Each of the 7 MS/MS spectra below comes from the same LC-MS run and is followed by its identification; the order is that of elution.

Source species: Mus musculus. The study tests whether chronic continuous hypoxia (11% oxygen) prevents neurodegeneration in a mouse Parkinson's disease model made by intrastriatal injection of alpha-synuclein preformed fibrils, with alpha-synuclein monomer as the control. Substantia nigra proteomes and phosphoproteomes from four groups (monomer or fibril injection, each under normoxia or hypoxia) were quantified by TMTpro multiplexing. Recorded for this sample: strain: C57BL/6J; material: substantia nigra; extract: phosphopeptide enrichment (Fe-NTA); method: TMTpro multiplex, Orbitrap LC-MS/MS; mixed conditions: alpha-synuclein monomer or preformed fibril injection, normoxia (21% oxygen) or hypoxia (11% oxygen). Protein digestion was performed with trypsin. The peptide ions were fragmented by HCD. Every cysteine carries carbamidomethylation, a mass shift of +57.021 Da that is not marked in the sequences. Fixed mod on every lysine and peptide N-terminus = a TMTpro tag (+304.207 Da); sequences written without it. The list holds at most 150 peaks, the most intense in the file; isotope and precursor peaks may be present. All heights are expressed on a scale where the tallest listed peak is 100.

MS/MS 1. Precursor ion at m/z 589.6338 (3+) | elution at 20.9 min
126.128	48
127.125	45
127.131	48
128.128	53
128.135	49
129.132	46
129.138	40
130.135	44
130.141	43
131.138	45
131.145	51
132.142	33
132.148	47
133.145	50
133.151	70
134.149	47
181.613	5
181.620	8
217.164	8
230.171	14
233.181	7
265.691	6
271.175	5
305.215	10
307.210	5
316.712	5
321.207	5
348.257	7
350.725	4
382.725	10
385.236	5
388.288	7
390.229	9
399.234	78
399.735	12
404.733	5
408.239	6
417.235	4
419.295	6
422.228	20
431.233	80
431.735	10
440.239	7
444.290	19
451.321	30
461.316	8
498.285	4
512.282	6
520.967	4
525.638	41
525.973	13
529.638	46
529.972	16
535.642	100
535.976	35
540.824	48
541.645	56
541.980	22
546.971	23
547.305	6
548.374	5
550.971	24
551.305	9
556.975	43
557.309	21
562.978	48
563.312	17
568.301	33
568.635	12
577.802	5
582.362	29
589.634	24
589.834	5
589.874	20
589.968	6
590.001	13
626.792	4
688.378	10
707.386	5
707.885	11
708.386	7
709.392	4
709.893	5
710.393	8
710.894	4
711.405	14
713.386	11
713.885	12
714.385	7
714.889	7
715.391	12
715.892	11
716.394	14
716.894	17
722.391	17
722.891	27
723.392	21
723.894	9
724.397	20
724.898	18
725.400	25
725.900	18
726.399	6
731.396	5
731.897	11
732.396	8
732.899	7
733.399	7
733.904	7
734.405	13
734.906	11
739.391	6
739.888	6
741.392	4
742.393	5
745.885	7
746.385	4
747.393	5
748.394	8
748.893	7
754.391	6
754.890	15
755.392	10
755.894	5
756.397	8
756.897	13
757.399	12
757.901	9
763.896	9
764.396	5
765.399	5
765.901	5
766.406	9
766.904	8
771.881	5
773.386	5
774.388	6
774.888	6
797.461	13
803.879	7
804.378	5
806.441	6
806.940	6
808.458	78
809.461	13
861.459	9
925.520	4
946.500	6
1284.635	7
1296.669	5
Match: RPM(+15.99)SS(+79.97)PEMK [90%]; alternatively RPM(+15.99)S(+79.97)SPEMK [10%]
Formula: C59[13C]14H126N15[15N]4O24PS2; Calculated monoisotopic mass: 1765.8753 Da; Protein: Host cell factor 1 (Hcfc1, Q61191); Residues the ladder does not order: P2-S5
Labelled peaks under the best match: reporter ion (126.13); reporter ion (127.13); reporter ion (127.13); reporter ion (128.13); reporter ion (128.14); reporter ion (129.13); reporter ion (129.14); reporter ion (130.14); reporter ion (130.14); reporter ion (131.14); reporter ion (131.15); reporter ion (132.14); reporter ion (132.15); reporter ion (133.15); reporter ion (133.15); reporter ion (134.15); b2-NH3++ (271.18); cleaved tag (305.22); y4++ (404.73); b5-H3PO4++ (431.23); b5-H3PO4++ 13C (431.74); y1 (451.32); b1 (461.32); p-H3PO4+++ (556.98); p-H3PO4+++ 13C (557.31); p-CH4SO+++ (568.30); p-CH4SO+++ 13C (568.64); y2 (582.36); p+++ (589.63); p+++ 13C (589.97); b3-NH3 (688.38); y3 (711.41); y4 (808.46); y4 13C (809.46); b5-H3PO4 (861.46)

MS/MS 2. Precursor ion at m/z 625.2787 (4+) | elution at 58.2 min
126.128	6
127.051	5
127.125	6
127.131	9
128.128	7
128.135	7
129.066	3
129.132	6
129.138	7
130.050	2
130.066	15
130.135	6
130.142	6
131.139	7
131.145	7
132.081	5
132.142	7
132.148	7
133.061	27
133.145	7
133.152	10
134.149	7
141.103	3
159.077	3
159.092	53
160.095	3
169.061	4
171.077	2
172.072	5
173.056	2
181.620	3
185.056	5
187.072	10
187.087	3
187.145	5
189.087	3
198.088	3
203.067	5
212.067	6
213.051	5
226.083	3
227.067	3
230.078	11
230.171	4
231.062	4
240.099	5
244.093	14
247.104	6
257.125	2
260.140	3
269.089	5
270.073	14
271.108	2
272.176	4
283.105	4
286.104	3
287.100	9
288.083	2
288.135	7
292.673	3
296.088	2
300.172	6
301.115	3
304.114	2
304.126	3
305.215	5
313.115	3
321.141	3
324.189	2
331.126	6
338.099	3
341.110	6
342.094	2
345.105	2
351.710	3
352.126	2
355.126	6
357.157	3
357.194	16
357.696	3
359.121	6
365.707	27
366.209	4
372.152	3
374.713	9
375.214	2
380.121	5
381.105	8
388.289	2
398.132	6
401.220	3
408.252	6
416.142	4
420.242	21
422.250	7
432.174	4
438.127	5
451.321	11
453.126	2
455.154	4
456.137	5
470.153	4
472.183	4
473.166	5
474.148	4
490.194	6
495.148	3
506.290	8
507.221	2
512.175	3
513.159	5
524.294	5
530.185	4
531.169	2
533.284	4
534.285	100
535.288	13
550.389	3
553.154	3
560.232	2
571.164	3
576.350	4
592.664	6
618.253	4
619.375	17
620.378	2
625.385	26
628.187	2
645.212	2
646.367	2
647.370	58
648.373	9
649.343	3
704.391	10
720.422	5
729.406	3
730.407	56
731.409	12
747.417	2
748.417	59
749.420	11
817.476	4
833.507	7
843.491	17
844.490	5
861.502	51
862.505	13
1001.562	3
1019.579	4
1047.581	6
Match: DNLTLWTSDQQDDDGGEGNN [90%]
Formula: C95[13C]7H153N27[15N]2O44; Calculated monoisotopic mass: 2497.0802 Da; Protein: 14-3-3 protein gamma (Ywhag, P61982); Residues the ladder does not order: T7-G15, G16-E17
Labelled peaks: reporter ion (126.13); reporter ion (127.13); reporter ion (127.13); reporter ion (128.13); reporter ion (128.14); reporter ion (129.13); reporter ion (129.14); reporter ion (130.14); reporter ion (130.14); reporter ion (131.14); reporter ion (131.15); reporter ion (132.14); reporter ion (132.15); reporter ion (133.15); reporter ion (133.15); reporter ion (134.15); int GE-CO (159.08); immonium W (159.09); immonium W 13C (160.10); int GE-H2O (169.06); int TS-H2O (171.08); int GN (172.07); int DG (173.06); int SD-H2O (185.06); int GE (187.07); int TS (189.09); int SD (203.07); y2-NH3 (230.08); int DD (231.06); int DQ (244.09); y2 (247.10); int QQ (257.13); int WT-CO (260.14); int LW-CO (272.18); int EGN-H2O (283.11); int TSD-H2O (286.10); y3-NH3 (287.10); int DDG (288.08); int WT (288.14); int LW (300.17); int EGN (301.12); int TSD (304.11); y3 (304.13); cleaved tag (305.22); int SDQ-H2O (313.12); int SDQ (331.13); int DDGG (345.11); int QDD (359.12); int DQQ (372.15); int TLW (401.22); y4-NH3 (416.14); b1 (420.24); int TSDQ (432.17); y5-H2O (472.18); y5-NH3 (473.17); int QDDD (474.15); y5 (490.19); a2 (506.29); y6-NH3 (530.19); b2 (534.29); b2 13C (535.29); a3 (619.38); a3 13C (620.38); y7-NH3 (645.21); b3 (647.37); b3 13C (648.37); a4 (720.42); b4-H2O (730.41); b4-H2O 13C (731.41); b4 (748.42); b4 13C (749.42); a5 (833.51); b5-H2O (843.49); b5-H2O 13C (844.49); b5 (861.50); b5 13C (862.51); b6 (1047.58)

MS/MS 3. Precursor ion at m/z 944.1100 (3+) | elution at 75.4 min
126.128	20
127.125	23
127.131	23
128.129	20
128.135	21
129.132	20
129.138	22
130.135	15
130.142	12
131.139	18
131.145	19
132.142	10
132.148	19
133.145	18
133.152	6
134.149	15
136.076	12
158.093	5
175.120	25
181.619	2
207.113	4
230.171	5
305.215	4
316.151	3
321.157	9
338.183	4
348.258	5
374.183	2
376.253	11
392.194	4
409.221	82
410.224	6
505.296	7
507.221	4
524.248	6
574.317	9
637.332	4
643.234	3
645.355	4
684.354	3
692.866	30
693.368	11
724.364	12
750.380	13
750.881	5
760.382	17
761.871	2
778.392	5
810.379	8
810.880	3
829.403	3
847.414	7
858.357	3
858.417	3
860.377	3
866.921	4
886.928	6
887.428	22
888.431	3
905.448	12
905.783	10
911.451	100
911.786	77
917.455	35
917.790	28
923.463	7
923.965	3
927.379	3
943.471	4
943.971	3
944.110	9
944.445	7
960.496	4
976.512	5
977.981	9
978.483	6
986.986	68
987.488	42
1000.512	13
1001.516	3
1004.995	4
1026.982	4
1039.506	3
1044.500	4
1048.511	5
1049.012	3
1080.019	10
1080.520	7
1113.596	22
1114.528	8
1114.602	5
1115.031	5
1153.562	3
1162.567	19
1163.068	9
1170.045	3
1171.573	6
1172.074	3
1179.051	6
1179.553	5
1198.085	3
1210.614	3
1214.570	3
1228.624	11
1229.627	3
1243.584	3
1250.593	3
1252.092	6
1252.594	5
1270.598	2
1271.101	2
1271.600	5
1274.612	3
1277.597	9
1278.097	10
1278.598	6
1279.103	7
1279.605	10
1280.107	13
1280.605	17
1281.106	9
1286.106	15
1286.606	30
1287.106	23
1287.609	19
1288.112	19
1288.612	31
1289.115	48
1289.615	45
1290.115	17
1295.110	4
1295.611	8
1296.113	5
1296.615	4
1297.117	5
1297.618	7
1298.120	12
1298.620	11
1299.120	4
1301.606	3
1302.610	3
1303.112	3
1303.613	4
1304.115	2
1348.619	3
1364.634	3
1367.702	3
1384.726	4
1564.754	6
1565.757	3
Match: AES(+79.97)ADSLGSEDRDLLYSIDAYR [99%]
Formula: C111[13C]7H186N29[15N]2O47P; Calculated monoisotopic mass: 2829.3031 Da; Protein: Anillin (Anln, Q8K298); Residues the ladder does not order: S6-L7, S9-E10
Labelled peaks: reporter ion (126.13); reporter ion (127.13); reporter ion (127.13); reporter ion (128.13); reporter ion (128.14); reporter ion (129.13); reporter ion (129.14); reporter ion (130.14); reporter ion (130.14); reporter ion (131.14); reporter ion (131.15); reporter ion (132.14); reporter ion (132.15); reporter ion (133.15); reporter ion (133.15); reporter ion (134.15); immonium Y (136.08); y1-NH3 (158.09); y1 (175.12); cleaved tag (305.22); int DSL (316.15); y2-NH3 (321.16); y2 (338.18); a1 (348.26); b1 (376.25); y3-NH3 (392.19); y3 (409.22); y3 13C (410.22); b2 (505.30); y4-NH3 (507.22); y4 (524.25); b3-H3PO4 (574.32); y5 (637.33); b4-H3PO4 (645.36); y11-NH3++ (684.35); y11++ (692.87); y11++ 13C (693.37); y6 (724.36); y12++ (750.38); y12++ 13C (750.88); b5-H3PO4 (760.38); b13-H3PO4++ (810.38); b13-H3PO4++ 13C (810.88); b6-H3PO4 (847.41); b5 (858.36); y14++ (858.42); b14-H3PO4++ (866.92); y15++ (886.93); y7 (887.43); y7 13C (888.43); p-H3PO4+++ (911.45); p-H3PO4+++ 13C (911.79); b15-H3PO4++ (923.46); b15-H3PO4++ 13C (923.97); b6-H2O (927.38); p+++ (944.11); p+++ 13C (944.45); b7-H3PO4 (960.50); y17-H2O++ (977.98); y17-H2O++ 13C (978.48); y17++ (986.99); y17++ 13C (987.49); y8 (1000.51); y8 13C (1001.52); b16-H3PO4++ (1005.00); y18++ (1044.50); b17-H3PO4++ (1048.51); b17-H3PO4++ 13C (1049.01); y19++ (1080.02); y19++ 13C (1080.52); y9 (1113.60); y20-H3PO4++ (1114.53); y9 13C (1114.60); y20-H3PO4++ 13C (1115.03); b19-H3PO4++ (1162.57); b19-H3PO4++ 13C (1163.07); y21-H3PO4++ (1179.05); y21-H3PO4++ 13C (1179.55); b20-H3PO4++ (1198.09); y10-H2O (1210.61); y10 (1228.62); y10 13C (1229.63); b11-H3PO4 (1348.62); y11-NH3 (1367.70); y11 (1384.73)

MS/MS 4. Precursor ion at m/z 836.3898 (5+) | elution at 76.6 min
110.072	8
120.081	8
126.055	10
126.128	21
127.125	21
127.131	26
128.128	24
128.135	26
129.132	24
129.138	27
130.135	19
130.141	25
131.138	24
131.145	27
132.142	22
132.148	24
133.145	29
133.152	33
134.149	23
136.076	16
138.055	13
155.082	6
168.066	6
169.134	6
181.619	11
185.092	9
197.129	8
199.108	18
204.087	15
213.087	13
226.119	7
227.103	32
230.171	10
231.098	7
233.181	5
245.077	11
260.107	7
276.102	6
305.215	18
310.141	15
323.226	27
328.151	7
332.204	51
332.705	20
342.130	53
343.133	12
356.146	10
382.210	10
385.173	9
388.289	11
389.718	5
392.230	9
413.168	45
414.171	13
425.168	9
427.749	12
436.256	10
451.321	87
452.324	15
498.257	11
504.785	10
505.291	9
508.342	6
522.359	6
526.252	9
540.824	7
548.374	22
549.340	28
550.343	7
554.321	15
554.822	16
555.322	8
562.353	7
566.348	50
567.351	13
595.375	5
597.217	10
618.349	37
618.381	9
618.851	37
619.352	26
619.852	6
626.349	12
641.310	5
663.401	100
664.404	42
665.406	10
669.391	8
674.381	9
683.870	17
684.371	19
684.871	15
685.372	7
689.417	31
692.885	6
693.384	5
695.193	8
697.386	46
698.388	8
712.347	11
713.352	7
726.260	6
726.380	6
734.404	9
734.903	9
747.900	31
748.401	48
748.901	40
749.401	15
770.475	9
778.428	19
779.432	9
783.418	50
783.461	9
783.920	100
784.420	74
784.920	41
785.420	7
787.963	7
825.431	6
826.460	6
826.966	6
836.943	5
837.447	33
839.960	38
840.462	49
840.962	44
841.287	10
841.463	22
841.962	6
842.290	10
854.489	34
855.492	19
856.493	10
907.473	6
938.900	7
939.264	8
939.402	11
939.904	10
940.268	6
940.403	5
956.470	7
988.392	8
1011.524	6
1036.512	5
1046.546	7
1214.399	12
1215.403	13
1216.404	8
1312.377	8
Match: MLPHAPGVQMQAIPEDAIPEES(+79.97)GDEDEEDPDK [99%]
Formula: C162[13C]14H276N39[15N]4O67PS2; Calculated monoisotopic mass: 4176.9042 Da; Protein: Histone deacetylase 1 (Hdac1, O09106); Residues the ladder does not order: P3-H4, P6-G7, P14-D26
Labelled peaks: immonium H (110.07); reporter ion (126.13); reporter ion (127.13); reporter ion (127.13); reporter ion (128.13); reporter ion (128.14); reporter ion (129.13); reporter ion (129.14); reporter ion (130.14); reporter ion (130.14); reporter ion (131.14); reporter ion (131.15); reporter ion (132.14); reporter ion (132.15); reporter ion (133.15); reporter ion (133.15); reporter ion (134.15); int APG (226.12); cleaved tag (305.22); y3++ (332.20); y3++ 13C (332.71); int PED (342.13); int PED 13C (343.13); int PEE (356.15); int PGVQ (382.21); y4++ (389.72); b4++ (392.23); int PEDA (413.17); int PEDA 13C (414.17); b5++ (427.75); b1 (436.26); y1 (451.32); y1 13C (452.32); b7++ (504.79); b7++ 13C (505.29); int PEDAI (526.25); b2 (549.34); b2 13C (550.34); b8++ (554.32); b8++ 13C (554.82); b8++ 13C2 (555.32); y2 (566.35); y2 13C (567.35); b9++ (618.35); b9++ 13C (618.85); b9++ 13C2 (619.35); b9++ 13C3 (619.85); int PGVQMQ (641.31); y3 (663.40); y3 13C (664.40); y3 13C2 (665.41); b10++ (683.87); b10++ 13C (684.37); b10++ 13C2 (684.87); b10++ 13C3 (685.37); int PEES(+79.97)GD (695.19); b11++ (747.90); b11++ 13C (748.40); b11++ 13C2 (748.90); b11++ 13C3 (749.40); y4 (778.43); y4 13C (779.43); b12++ (783.42); b13++ (839.96); b13++ 13C (840.46); b13++ 13C2 (840.96); b13++ 13C3 (841.46); b5 (854.49); b5 13C (855.49); b5 13C2 (856.49); y5 (907.47); y14-H3PO4++ (938.90); y14-H3PO4++ 13C (939.40); y14-H3PO4++ 13C2 (939.90); y14-H3PO4++ 13C3 (940.40); y6 (1036.51)

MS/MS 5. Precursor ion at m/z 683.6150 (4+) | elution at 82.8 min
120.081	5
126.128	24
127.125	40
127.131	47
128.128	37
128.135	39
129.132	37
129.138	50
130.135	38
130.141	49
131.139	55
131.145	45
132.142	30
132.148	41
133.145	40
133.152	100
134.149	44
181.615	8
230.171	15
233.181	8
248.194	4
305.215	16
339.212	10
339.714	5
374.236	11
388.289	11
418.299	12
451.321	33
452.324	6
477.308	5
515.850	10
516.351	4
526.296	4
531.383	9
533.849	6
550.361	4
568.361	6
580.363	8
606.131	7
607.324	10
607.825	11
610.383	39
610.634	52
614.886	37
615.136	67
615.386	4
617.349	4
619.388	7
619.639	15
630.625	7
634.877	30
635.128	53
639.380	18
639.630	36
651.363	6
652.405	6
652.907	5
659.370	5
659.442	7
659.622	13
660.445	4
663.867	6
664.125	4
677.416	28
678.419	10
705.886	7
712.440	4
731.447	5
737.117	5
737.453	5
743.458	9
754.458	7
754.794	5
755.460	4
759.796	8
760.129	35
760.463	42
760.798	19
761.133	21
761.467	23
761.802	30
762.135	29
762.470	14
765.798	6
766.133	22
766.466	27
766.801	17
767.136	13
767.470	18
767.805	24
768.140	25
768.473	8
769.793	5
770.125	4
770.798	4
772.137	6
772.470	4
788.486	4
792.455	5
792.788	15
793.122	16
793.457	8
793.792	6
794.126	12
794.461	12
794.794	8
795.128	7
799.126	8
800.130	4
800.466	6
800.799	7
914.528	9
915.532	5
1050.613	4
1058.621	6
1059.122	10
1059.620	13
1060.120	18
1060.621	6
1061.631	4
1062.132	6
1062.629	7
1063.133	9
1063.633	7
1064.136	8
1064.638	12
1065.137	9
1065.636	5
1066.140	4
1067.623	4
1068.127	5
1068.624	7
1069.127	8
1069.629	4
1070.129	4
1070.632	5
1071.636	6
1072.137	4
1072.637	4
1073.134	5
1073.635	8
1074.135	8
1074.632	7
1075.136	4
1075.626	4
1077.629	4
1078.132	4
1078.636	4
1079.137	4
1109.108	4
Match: LLQEGS(+79.97)PSDITTLSVEPEK [85%]
Formula: C104[13C]14H198N23[15N]4O43P; Calculated monoisotopic mass: 2730.4226 Da; Protein: Nuclear receptor coactivator 1 (Ncoa1, P70365); Residues the ladder does not order: G5-E16
Labelled peaks: reporter ion (126.13); reporter ion (127.13); reporter ion (127.13); reporter ion (128.13); reporter ion (128.14); reporter ion (129.13); reporter ion (129.14); reporter ion (130.14); reporter ion (130.14); reporter ion (131.14); reporter ion (131.15); reporter ion (132.14); reporter ion (132.15); reporter ion (133.15); reporter ion (133.15); reporter ion (134.15); cleaved tag (305.22); y3++ (339.21); y3++ 13C (339.71); b1 (418.30); y1 (451.32); y1 13C (452.32); b2 (531.38); y2 (580.36); b3 (659.44); b3 13C (660.45); y3 (677.42); y3 13C (678.42); b4 (788.49); b6-H3PO4 (914.53); b6-H3PO4 13C (915.53)

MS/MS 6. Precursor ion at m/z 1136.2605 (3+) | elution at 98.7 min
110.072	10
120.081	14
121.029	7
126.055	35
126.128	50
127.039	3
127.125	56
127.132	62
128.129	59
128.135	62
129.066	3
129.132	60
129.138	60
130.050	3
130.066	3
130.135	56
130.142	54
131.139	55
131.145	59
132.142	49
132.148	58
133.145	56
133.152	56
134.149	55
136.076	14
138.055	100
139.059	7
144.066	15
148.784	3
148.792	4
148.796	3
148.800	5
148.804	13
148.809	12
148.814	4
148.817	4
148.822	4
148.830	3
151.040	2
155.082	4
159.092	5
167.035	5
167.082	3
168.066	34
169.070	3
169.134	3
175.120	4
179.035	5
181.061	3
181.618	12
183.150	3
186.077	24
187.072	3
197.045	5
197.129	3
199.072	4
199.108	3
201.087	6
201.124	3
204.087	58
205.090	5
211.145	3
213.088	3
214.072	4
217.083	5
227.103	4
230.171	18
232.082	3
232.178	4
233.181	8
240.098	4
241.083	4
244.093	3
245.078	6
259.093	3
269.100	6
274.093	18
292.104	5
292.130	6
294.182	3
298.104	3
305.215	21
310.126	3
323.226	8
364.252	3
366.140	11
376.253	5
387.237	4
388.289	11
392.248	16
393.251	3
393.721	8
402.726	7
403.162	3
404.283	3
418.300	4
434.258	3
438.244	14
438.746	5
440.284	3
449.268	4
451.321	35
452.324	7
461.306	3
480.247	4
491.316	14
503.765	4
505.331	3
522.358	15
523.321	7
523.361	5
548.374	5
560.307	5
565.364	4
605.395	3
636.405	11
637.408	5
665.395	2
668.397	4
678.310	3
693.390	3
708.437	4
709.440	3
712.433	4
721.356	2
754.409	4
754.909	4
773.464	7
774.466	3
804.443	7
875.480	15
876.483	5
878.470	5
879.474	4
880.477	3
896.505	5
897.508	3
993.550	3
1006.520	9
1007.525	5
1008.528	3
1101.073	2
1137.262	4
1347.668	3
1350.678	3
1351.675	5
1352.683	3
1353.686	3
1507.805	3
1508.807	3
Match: SGPFGQIFRPDNFVFGQSGAGNNWAK [90%]
Formula: C144[13C]14H230N38[15N]4O42; Calculated monoisotopic mass: 3405.7504 Da; Residues the ladder does not order: P3-F4, G5-Q6, I7-A20, G21-N23
Labelled peaks: immonium F (120.08); reporter ion (126.13); reporter ion (127.13); reporter ion (127.13); reporter ion (128.13); reporter ion (128.14); reporter ion (129.13); reporter ion (129.14); reporter ion (130.14); reporter ion (130.14); reporter ion (131.14); reporter ion (131.15); reporter ion (132.14); reporter ion (132.15); reporter ion (133.15); reporter ion (133.15); reporter ion (134.15); immonium W (159.09); cleaved tag (305.22); a1 (364.25); b1 (392.25); b1 13C (393.25); b2 (449.27); y1 (451.32); y1 13C (452.32); y2-NH3 (505.33); y2 (522.36); y2 13C (523.36); a4 (665.40); b4 (693.39); y3 (708.44); y3 13C (709.44); b6 (878.47); b6 13C (879.47); b6 13C2 (880.48); y6 (993.55)

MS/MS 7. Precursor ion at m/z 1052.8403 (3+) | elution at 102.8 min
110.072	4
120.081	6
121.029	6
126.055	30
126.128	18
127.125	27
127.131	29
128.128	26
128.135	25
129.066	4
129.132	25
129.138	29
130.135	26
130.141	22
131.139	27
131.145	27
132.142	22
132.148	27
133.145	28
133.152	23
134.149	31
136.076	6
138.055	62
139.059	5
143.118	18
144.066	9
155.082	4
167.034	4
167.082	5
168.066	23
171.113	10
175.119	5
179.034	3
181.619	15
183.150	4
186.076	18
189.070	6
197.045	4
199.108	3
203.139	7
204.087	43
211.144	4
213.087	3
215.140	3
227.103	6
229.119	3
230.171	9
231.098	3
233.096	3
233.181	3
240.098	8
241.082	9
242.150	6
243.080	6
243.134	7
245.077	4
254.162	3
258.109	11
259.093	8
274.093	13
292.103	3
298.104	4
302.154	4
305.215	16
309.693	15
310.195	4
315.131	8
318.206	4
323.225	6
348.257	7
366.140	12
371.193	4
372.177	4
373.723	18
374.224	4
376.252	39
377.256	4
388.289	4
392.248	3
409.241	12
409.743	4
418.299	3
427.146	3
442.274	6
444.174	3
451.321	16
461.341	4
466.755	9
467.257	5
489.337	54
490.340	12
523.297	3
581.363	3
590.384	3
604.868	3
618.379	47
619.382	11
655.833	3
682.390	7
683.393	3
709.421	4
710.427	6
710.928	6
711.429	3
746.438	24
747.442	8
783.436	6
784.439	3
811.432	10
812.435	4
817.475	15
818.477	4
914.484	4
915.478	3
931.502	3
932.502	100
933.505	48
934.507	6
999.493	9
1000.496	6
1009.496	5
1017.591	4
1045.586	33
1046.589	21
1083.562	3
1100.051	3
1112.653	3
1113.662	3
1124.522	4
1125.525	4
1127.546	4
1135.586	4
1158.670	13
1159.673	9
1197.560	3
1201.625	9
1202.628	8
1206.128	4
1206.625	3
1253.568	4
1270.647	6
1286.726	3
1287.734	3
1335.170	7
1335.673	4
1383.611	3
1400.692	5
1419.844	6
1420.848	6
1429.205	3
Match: AIEQADLLQEEDES(+79.97)PRSVLEEMGLA [95%]
Formula: C124[13C]7H216N31[15N]2O52PS; Calculated monoisotopic mass: 3155.4906 Da; Protein: AP-1 complex subunit sigma-1A (Ap1s1, P61967); Residues the ladder does not order: E10-S14, P15-G23, L24-A25
Labelled peaks: reporter ion (126.13); reporter ion (127.13); reporter ion (127.13); reporter ion (128.13); reporter ion (128.14); reporter ion (129.13); reporter ion (129.14); reporter ion (130.14); reporter ion (130.14); reporter ion (131.14); reporter ion (131.15); reporter ion (132.14); reporter ion (132.15); reporter ion (133.15); reporter ion (133.15); reporter ion (134.15); y2 (203.14); y3-H2O (242.15); int MGL (302.15); cleaved tag (305.22); int QAD (315.13); a1 (348.26); int IEQ (371.19); int LEE (372.18); b1 (376.25); b1 13C (377.26); int EQAD (444.17); a2 (461.34); b2 (489.34); b2 13C (490.34); a3 (590.38); b3 (618.38); b3 13C (619.38); int PRSVLE (682.39); int PRSVLE 13C (683.39); b4 (746.44); b4 13C (747.44); b5 (817.48); b5 13C (818.48); b6-H2O (914.48); b6 (932.50); b6 13C (933.51); b6 13C2 (934.51); a7 (1017.59); b7 (1045.59); b7 13C (1046.59); b8 (1158.67); b8 13C (1159.67); y11 (1201.63); y11 13C (1202.63); y12-H3PO4 (1270.65); b9 (1286.73); b9 13C (1287.73)